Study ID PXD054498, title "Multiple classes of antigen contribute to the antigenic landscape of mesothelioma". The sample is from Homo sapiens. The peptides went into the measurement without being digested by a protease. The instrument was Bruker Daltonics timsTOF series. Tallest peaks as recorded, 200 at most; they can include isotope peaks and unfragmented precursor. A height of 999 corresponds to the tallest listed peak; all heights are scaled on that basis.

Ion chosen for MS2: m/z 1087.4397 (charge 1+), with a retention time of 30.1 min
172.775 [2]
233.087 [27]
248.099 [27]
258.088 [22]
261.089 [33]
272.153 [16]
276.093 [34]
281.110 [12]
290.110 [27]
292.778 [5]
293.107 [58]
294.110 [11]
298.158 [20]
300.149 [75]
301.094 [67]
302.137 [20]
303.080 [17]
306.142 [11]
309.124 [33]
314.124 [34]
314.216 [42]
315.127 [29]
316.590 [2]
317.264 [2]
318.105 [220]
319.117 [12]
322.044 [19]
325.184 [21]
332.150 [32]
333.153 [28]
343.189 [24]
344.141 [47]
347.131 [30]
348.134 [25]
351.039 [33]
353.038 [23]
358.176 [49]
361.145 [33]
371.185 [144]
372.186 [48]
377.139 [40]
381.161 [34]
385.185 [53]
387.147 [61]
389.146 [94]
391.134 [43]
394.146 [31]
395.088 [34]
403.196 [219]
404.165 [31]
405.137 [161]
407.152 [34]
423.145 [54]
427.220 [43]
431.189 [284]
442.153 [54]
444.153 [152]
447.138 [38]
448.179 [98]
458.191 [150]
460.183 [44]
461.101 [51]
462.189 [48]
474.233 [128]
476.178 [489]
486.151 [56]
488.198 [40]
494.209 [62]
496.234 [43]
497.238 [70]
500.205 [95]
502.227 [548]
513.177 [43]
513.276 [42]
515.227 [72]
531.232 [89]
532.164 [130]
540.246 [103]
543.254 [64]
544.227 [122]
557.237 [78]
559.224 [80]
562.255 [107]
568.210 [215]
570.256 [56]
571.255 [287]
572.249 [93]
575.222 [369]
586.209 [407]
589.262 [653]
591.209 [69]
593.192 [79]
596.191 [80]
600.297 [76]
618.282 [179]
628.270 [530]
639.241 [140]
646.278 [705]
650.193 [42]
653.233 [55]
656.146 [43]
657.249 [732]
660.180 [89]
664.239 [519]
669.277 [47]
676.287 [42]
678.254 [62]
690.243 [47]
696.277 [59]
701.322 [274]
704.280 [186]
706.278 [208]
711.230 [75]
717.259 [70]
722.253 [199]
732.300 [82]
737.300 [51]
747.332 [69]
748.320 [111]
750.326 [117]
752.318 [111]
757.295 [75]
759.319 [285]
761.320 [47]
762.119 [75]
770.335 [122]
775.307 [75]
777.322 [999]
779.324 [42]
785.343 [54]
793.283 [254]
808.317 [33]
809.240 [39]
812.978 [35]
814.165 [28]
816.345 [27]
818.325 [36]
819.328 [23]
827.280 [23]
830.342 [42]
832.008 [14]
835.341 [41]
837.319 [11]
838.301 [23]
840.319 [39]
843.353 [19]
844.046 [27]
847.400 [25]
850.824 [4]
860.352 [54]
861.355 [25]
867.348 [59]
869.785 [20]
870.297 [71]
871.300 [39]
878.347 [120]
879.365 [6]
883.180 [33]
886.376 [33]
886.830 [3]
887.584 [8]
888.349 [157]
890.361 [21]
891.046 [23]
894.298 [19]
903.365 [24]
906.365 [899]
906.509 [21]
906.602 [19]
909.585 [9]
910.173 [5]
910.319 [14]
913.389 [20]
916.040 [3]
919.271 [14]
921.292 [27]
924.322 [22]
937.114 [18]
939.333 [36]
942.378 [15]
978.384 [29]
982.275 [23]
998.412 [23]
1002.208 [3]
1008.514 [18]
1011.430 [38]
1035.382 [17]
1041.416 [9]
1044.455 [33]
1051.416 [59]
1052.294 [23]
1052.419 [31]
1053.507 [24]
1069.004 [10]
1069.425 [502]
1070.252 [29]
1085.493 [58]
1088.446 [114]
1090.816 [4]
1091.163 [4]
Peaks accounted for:
442.153,y3
586.209,y5
657.249,y6
770.335,y7
318.105,b3
431.189,b4
502.227,b5
589.262,b6
646.278,b7
777.322,b8
906.365,b9
293.107,y2-H2O
568.210,y5-H2O
639.241,y6-H2O
752.318,y7-H2O
867.348,y8-H2O
571.255,b6-H2O
628.270,b7-H2O
759.319,b8-H2O
888.349,b9-H2O
290.110,a3
403.196,a4
474.233,a5
618.282,a7
1069.425,p-H2O
258.088,int(SGM-H2O)
261.089,int(ME)
272.153,int(IAS)
276.093,int(SGM)
300.149,int(ADI)
347.131,int(ASGM)
371.185,int(ADIA)
405.137,int(SGME)
294.110,y2-H2O 13C
372.186,int(ADIA) 13C
572.249,b6-H2O 13C
First choice: MADIASGMEY
How sure: high, 99%
Elemental formula: C45H70N10O17S2 | Theoretical neutral mass: 1086.4362 Da | Explained intensity: 50% | Backbone bonds with an ion: 7 of 9 | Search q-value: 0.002 | Source protein: Tyrosine-protein kinase receptor UFO (AXL, P30530) | Position in protein: 653-662 | Precursor neutral mass: 1086.432 Da | Residues whose order the peaks leave open: M1-D3